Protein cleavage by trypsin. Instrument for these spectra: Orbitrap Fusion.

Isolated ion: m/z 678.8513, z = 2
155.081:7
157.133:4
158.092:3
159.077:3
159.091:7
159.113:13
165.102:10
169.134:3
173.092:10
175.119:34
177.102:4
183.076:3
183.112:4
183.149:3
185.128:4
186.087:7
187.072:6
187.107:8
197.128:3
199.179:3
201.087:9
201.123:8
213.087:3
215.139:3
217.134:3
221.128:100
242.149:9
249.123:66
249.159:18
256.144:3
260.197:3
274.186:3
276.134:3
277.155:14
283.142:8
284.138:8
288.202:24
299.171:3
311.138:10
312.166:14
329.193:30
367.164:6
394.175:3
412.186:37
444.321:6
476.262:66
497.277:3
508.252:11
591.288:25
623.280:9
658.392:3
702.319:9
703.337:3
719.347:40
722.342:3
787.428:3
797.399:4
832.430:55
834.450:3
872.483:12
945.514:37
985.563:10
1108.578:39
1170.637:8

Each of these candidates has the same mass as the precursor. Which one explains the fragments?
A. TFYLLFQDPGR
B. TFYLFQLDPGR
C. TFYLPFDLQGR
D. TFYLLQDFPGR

D, sequence TFYLLQDFPGR. The number of matched b and y ions is 8 for A, 7 for B, 6 for C and 10 for D.

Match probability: 99%
Identified fragments:
m/z 155.081: int(PG)
m/z 158.092: y1-NH3
m/z 175.119: y1
m/z 221.128: a2
m/z 242.149: int(LQ)
m/z 249.123: b2
m/z 249.159: int(YL-CO)
m/z 277.155: int(YL)
m/z 283.142: int(FY-CO)
m/z 311.138: int(FY)
m/z 312.166: y3-NH3
m/z 329.193: y3
m/z 394.175: b3-H2O
m/z 412.186: b3
m/z 476.262: y4
m/z 591.288: y5
m/z 702.319: y6-NH3
m/z 719.347: y6
m/z 832.430: y7
m/z 945.514: y8
m/z 1108.578: y9